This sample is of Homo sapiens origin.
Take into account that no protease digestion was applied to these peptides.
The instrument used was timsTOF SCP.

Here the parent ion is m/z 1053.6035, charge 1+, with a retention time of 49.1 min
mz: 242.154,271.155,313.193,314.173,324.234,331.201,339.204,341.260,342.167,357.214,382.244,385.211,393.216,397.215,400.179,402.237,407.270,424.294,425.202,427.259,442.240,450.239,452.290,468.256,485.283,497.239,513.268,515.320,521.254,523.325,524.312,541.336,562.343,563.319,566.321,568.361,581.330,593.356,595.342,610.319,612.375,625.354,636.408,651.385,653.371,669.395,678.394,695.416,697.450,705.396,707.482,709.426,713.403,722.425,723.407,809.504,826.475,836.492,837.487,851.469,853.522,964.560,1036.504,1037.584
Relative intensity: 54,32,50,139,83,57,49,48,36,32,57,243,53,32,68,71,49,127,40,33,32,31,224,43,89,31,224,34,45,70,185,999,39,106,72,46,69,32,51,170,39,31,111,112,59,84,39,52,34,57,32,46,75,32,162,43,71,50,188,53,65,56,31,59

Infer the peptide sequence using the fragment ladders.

The 1+ precursor at m/z 1053.6035 corresponds to a neutral mass of 1052.596 Da.

y series read C-terminus first; origin at water plus a proton (19.018):
y? 331.201: +312.183 = tentatively R + R
y? 541.336: +210.135 = perhaps L/I + P (order unknown)
y? 669.395: +128.059 = Q
y? 853.522: +184.127 = perhaps A + L/I (order unknown)
Gap from the last y ion to MH+: 200.08 = perhaps A + E, or C + P (order unknown)

In the b series, reading runs from the N-terminus and begins at a proton (1.007):
b? 314.173: +313.166 = an unresolved gap
b? 385.211: +71.038 = A
b? 513.268: +128.057 = Q
b? 610.319: +97.051 = P
b? 723.407: +113.088 = L/I
b? 836.492: +113.085 = L/I
b? 964.560: +128.068 = Q
Difference between MH+ less water and the last b ion: 71.03 = A

Given the precursor mass, the b ion at 314.173 and the y ion at 853.522 break bonds that are 113.08 apart: L/I

The steps fix <200.08>LAQPLLQA, where a mass stands for residues that they leave open. L is written for L/I.

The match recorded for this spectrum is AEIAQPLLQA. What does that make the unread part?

The gap of 200.08 is AE, calculated 200.080.
Total: 1052.587 Da calculated, 1052.596 Da from the precursor.

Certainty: 99%
Peak labels:
ion	m/z
internal LQ	242.154
y3-H2O	313.193
b3	314.173
internal PLL	324.234
y3	331.201
internal QPL	339.204
a4	357.214
b4	385.211
internal QPLL	452.290
b5	513.268
y5-NH3	524.312
y5	541.336
b6	610.319
y6	669.395
a7	695.416
b7-H2O	705.396
b7	723.407
b8	836.492
y8	853.522
b9	964.560